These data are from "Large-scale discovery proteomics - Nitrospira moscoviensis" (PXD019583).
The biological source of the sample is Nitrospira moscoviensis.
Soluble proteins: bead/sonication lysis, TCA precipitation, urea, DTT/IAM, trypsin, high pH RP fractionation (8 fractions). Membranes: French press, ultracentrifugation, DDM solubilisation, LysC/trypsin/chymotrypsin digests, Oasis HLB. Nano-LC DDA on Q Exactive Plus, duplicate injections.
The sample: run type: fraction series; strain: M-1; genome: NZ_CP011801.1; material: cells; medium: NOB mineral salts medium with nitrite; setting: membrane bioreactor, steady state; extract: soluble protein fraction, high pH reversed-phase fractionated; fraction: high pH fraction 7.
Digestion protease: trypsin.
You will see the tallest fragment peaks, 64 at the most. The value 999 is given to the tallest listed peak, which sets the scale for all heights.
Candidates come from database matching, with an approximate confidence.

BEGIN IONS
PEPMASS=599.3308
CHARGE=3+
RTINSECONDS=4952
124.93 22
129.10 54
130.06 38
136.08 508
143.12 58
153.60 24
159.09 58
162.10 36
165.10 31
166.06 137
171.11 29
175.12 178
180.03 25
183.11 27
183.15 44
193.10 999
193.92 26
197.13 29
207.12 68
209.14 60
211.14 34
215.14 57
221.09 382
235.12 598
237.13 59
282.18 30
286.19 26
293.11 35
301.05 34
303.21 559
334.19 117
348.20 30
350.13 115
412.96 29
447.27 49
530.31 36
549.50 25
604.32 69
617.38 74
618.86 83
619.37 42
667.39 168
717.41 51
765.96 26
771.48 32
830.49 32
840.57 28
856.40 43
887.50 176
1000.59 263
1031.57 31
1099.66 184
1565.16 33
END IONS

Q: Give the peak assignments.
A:
136.08	Imm-Y
143.12	int(IG-CO)
159.09	Imm-W
171.11	int(IG)
175.12	y1
183.15	int(IP-CO)
193.10	a2
207.12	int(PH-CO)
209.14	int(HV-CO)
211.14	int(IP)
221.09	b2
235.12	int(PH)
237.13	int(HV)
286.19	y2-NH3
293.11	int(YE)
303.21	y2
334.19	int(PHV)
348.20	int(IPH)
350.13	b3
447.27	int(IPHV)
604.32	y4
617.38	int(PHVIGL)
618.86	y10^2
667.39	y11^2
717.41	y5
830.49	y6
887.50	y7
1000.59	y8
1099.66	y9

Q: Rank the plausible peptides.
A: GYEIPHVIGLLWDKR [confident]

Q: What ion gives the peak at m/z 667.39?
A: Peak m/z 667.39 -> y11^2: the last 11 residues (PHVIGLLWDKR), charge 2+.

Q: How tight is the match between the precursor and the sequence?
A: Error in ppm: -4.2 (calculated m/z 599.3333).

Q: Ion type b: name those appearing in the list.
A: b2 and b3.

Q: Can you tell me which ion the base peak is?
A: It is a2 at m/z 193.10: the first 2 residues (GY), charge 1+, minus CO.